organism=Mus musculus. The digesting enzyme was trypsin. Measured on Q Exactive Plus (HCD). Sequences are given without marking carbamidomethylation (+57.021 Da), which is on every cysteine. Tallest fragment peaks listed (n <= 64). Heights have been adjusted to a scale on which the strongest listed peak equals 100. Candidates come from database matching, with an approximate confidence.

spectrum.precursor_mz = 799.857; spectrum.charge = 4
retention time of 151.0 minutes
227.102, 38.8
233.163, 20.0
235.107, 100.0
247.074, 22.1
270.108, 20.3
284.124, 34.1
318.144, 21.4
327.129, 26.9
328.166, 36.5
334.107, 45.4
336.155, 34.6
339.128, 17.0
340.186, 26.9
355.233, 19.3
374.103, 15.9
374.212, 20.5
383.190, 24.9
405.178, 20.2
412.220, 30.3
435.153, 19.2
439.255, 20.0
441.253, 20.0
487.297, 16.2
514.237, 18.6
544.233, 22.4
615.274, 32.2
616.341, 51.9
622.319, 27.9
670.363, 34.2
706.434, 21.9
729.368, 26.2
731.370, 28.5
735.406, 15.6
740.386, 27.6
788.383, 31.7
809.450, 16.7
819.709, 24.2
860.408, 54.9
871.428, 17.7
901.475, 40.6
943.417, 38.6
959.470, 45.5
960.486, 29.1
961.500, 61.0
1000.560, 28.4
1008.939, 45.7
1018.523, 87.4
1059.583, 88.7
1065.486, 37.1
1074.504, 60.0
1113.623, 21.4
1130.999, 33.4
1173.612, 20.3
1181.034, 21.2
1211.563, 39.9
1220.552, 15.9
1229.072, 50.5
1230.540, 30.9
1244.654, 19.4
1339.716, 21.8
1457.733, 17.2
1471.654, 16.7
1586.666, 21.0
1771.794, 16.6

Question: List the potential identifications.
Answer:
1) SFTSMDAPVMIMNGKDEMHDVEDELAQR	near certain

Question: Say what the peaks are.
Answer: b2 at 235.107; int. DAP at 284.124; b3-H2O at 318.144; int. PVM at 328.166; int. SMD at 334.107; b3 at 336.155; y3 at 374.212; int. DAPV at 383.190; b4-H2O at 405.178; int. TSMD at 435.153; int. PVMI at 441.253; y4 at 487.297; y5 at 616.341; y6 at 731.370; y21^3 at 819.709; y7 at 860.408; y16^2 at 943.417; y8 at 959.470; y17^2 at 1008.939; y18^2 at 1065.486; y9 at 1074.504; y19^2 at 1130.999; y10 at 1211.563; y21-NH3^2 at 1220.552; y21^2 at 1229.072; y12 at 1471.654; y13 at 1586.666; y15 at 1771.794